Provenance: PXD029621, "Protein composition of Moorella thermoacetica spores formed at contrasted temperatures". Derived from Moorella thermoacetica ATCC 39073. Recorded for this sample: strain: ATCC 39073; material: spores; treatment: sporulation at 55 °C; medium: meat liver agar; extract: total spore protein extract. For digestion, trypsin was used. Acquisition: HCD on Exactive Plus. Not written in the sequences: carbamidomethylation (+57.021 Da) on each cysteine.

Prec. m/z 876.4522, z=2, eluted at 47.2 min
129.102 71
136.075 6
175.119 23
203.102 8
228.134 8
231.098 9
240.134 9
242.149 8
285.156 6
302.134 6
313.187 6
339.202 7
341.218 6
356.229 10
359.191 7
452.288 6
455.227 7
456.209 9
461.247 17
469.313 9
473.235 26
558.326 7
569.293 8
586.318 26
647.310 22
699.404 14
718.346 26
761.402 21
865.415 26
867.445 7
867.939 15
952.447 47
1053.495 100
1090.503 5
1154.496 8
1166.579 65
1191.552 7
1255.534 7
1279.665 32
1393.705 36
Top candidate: TEKNLLTSFAGESQAR
Confidence: very strong
Formula: C74H122N22O27
Precursor mass error: +2.8 ppm
Bond coverage: 11 of 15
Protein match: Rubrerythrin (Moth_1286, Q2RIY9)
Protein positions: 9-24
Species: Moorella thermoacetica
Neutral mass: 1750.890 Da
Order not shown by the fragments: T1-E2, G11-E12, S13-A15
Ion assignments: 175.119 [y1+]; 203.102 [a2+]; 228.134 [int. NL]; 231.098 [b2+]; 341.218 [int. NLL]; 356.229 [int. KNL]; 359.191 [b3+]; 455.227 [b4-H2O+]; 456.209 [b4-NH3+]; 461.247 [y4+]; 469.313 [int. KNLL]; 473.235 [b4+]; 558.326 [a5+]; 569.293 [b5-NH3+]; 586.318 [b5+]; 647.310 [y6+]; 699.404 [b6+]; 718.346 [y7+]; 761.402 [y14++]; 865.415 [y8+]; 867.445 [p-H2O++]; 867.939 [p-NH3++]; 952.447 [y9+]; 1053.495 [y10+]; 1166.579 [y11+]; 1279.665 [y12+]; 1393.705 [y13+]